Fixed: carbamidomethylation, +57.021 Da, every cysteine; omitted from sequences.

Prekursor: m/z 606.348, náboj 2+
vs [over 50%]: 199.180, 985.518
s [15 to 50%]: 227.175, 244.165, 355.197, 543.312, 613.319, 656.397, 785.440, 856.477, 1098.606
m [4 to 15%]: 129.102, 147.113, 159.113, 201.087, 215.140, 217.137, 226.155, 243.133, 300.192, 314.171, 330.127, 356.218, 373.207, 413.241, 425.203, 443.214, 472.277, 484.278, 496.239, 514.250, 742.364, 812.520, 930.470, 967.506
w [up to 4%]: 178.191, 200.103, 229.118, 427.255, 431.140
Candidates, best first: {"ILEAELAVEPK": "high, 99%"}
Molecular formula: C55H94N12O18; Monoisotopic mass: 1210.6809 Da; Share of listed intensity explained: 85%; Cleavages seen: 10 of 10; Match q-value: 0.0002; Measured neutral mass: 1210.681 Da
Peak labels: [(147.113, "y1"), (244.165, "y2"), (373.207, "y3"), (472.277, "y4"), (543.312, "y5"), (656.397, "y6"), (785.440, "y7"), (856.477, "y8"), (985.518, "y9"), (1098.606, "y10"), (227.175, "b2"), (356.218, "b3"), (427.255, "b4"), (129.102, "y1-H2O"), (226.155, "y2-H2O"), (355.197, "y3-H2O"), (967.506, "y9-H2O"), (199.180, "a2"), (201.087, "internal-EA"), (215.140, "internal-LE-CO"), (229.118, "internal-VE"), (243.133, "internal-LE"), (314.171, "internal-LEA"), (330.127, "internal-EAE"), (413.241, "internal-ELAV"), (443.214, "internal-LEAE")]

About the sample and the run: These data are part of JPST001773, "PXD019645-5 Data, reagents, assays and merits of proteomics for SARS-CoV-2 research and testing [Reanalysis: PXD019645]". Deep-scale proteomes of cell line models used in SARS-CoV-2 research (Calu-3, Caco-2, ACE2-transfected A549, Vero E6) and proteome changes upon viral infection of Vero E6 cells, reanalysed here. Proteins were digested with trypsin. Instrument: Orbitrap Fusion Lumos.